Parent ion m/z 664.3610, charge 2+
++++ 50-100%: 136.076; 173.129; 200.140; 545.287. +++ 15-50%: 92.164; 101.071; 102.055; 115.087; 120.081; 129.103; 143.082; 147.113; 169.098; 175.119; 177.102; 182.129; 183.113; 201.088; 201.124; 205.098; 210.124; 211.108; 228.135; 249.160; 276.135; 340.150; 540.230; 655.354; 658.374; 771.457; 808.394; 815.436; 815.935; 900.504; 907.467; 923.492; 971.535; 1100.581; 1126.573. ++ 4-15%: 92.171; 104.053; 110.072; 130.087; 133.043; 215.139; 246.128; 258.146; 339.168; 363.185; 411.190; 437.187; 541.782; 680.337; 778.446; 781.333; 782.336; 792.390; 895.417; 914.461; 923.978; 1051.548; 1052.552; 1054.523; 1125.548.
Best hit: QVEAELLPC(+57.02)LR (prob. 0.99)
Modified residues: carbamidomethylation on C9
Molecular formula: C57H98N16O18S
Monoisotopic mass: 1326.6966 Da
Precursor error: +8.2 ppm
Matched intensity: 37%
Backbone bonds with an ion: 7 of 10
Organism: Mus musculus
Measured neutral mass: 1326.707 Da
What each peak is: 101.071 a1+; 102.055 imm(E); 133.043 imm(C(cam)); 175.119 y1+; 200.140 a2+; 210.124 b2-H2O+; 211.108 b2-NH3+; 228.135 b2+; 339.168 b3-H2O+; 340.150 b3-NH3+; 411.190 b4-NH3+; 540.230 b5-NH3+; 545.287 y4+; 655.354 precursor-H2O++; 658.374 y5+; 771.457 y6+; 900.504 y7+; 971.535 y8+; 1100.581 y9+
Probably co-isolated: GFAFVQYVNER/2 at m/z 665.33, with 205.098 b2+; 276.135 b3+; 680.337 y5+; 808.394 y6+; 907.467 y7+

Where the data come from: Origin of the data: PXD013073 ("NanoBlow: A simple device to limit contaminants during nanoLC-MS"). Origin (species): Mus musculus. The sample: material: brain tryptic digest; dose: 100 ng peptide injected. Digestion was done with trypsin. Setup: Q Exactive, HCD.